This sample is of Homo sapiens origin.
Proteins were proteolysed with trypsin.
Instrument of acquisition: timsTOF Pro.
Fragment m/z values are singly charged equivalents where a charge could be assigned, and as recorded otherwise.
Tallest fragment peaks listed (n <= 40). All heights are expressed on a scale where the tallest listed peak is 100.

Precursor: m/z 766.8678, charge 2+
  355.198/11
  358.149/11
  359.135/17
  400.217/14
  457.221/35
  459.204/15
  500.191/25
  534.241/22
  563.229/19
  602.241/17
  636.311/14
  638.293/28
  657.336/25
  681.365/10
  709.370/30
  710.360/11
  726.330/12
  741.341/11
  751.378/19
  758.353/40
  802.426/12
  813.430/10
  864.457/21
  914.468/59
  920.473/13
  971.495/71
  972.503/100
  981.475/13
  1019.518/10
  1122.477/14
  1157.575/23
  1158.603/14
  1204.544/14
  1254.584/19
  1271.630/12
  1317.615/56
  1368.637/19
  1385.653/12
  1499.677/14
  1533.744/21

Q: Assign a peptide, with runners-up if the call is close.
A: FNNWGGSLSLGHPF - 99%

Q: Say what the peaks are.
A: 971.495 = y10 | 914.468 = y9 | 758.353 = p-NH3++ | 457.221 = y4 | 657.336 = y6 | 1157.575 = y11 | 1254.584 = y12-NH3 | 1368.637 = y13-NH3 | 359.135 = b3-NH3 | 602.241 = b5-NH3 | 636.311 = y12++ | 1385.653 = y13 | 1271.630 = y12 | 358.149 = b3-H2O

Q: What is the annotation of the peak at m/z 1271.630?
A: m/z 1271.630, ion y12, the last 12 residues (NWGGSLSLGHPF), charge 1+.

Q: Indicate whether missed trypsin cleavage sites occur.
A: Zero.

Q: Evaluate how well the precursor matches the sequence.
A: m/z (calc) = 766.8677; error = +0.2 ppm.